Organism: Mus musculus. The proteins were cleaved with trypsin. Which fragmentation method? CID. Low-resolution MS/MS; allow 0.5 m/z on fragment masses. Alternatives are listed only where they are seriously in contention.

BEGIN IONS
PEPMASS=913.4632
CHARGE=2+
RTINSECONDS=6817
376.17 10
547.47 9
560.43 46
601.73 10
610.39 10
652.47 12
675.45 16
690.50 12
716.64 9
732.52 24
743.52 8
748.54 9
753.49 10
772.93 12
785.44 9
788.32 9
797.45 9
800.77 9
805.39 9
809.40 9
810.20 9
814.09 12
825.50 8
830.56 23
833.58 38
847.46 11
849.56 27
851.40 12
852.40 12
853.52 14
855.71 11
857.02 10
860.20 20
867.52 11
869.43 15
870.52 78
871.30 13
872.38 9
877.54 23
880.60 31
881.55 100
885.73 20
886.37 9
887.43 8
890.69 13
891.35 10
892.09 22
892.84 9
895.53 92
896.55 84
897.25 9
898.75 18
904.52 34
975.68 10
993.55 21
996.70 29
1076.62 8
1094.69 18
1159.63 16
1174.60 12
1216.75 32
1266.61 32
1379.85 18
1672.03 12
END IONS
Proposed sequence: VLYAYGYYTGDPSK(tmt) (confidence 99%)
Elemental formula: C84[13C]4H125N16[15N]O25
Calculated mass: 1824.9137 Da
Precursor error: -1.0 ppm
Cleavages seen: 8 of 13
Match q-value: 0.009
Protein: Glutathione S-transferase 3, mitochondrial (Mgst3, Q9CPU4)
Protein's organism: Mus musculus
Order not fixed by the main ion series: V1-A4, P12-K14
Identified fragments: 560.43 is y(3), 610.39 is b(5), 675.45 is y(4), 690.50 is y(10)^2, 732.52 is y(5), 830.56 is b(7), 833.58 is y(6), 904.52 is parent-H2O^2, 993.55 is b(8), 996.70 is y(7), 1076.62 is b(9)-H2O, 1094.69 is b(9), 1159.63 is y(8), 1216.75 is y(9), 1266.61 is b(11), 1379.85 is y(10)